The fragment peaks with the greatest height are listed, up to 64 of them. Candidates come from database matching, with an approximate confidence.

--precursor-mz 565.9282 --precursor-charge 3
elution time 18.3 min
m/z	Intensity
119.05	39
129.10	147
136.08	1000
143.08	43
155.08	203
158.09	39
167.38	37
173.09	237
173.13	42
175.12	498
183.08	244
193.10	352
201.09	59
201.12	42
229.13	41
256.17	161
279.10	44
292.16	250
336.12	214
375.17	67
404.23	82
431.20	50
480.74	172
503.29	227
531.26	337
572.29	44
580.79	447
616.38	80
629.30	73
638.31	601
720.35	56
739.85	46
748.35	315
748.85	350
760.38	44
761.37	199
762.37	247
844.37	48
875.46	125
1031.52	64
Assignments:
imm Y	136.08
y10²⁺	638.31
y1	175.12
y9²⁺	580.79
y12²⁺ M+1	748.85
y8²⁺	531.26
y12²⁺	748.35
y4²⁺	292.16
b2-H2O	183.08
a2	173.09
int(GYD)	336.12
y7²⁺	480.74
y10-H2O²⁺	629.30
b2	201.09
y6²⁺	431.20
y6-NH3	844.37
int(YD)	279.10
int(VT)	201.12
int(VT-CO)	173.13
y1-NH3	158.09
Putative peptide: EAGYDVTVYDRHDR
Chance of being right: 99%
Mods: none | Chemical formula: C72H106N22O26 | Theoretical neutral mass: 1694.7649 Da | Precursor mass error: -1.2 ppm | Bonds covered: 8 of 13 | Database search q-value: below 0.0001 | Protein match: Glutamate synthase (NADPH) small chain GltD (gltD, A0A0H3CCY2) | Residues: 168-181 | Species: Caulobacter vibrioides

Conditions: The biological material was derived from Caulobacter vibrioides. Sample conditions: strain: NA1000 derivative; material: cells; extract: anti-FLAG co-immunoprecipitation after formaldehyde crosslinking. Proteins were subjected to digestion with trypsin. Spectra were acquired by HCD fragmentation; the instrument was Q Exactive Plus.